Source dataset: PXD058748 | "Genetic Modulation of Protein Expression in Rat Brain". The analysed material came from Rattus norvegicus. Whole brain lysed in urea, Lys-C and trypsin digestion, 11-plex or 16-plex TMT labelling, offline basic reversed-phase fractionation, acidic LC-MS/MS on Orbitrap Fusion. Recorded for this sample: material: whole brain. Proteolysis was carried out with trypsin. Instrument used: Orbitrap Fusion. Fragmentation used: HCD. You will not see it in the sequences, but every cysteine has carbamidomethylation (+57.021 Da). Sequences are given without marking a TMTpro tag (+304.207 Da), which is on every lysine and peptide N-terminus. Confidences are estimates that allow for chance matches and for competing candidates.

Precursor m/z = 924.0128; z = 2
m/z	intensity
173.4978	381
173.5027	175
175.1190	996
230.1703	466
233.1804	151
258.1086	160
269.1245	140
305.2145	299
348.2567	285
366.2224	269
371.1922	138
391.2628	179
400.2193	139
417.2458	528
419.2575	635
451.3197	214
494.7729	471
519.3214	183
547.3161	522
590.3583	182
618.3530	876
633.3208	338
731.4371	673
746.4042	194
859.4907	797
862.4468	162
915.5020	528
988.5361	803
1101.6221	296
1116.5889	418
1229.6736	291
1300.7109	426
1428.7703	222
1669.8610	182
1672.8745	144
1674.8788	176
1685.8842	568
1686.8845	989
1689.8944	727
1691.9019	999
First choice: NQALQELISELER
Probability: 0.99
Modifications: only the fixed ones
Formula: C73[13C]7H136N20[15N]2O27
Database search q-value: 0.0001
Neutral mass: 1846.011 Da
Residues the ladder does not order: S9-E10, L11-E12
Matched peaks: y1 at 175.1190, b3 at 618.3530, b6 at 988.5361, b5 at 859.4907, b4 at 731.4371, b1 at 419.2575, y3 at 417.2458, p-NH3++ at 915.5020, b2 at 547.3161, y8++ at 494.7729, y11 at 1300.7109, y9 at 1116.5889, y5 at 633.3208, intact tag at 305.2145, b7 at 1101.6221, y10 at 1229.6736, y12 at 1428.7703, y6 at 746.4042, a2 at 519.3214, a3 at 590.3583, a1 at 391.2628, internal QE at 258.1086, y3-NH3 at 400.2193, internal LQE at 371.1922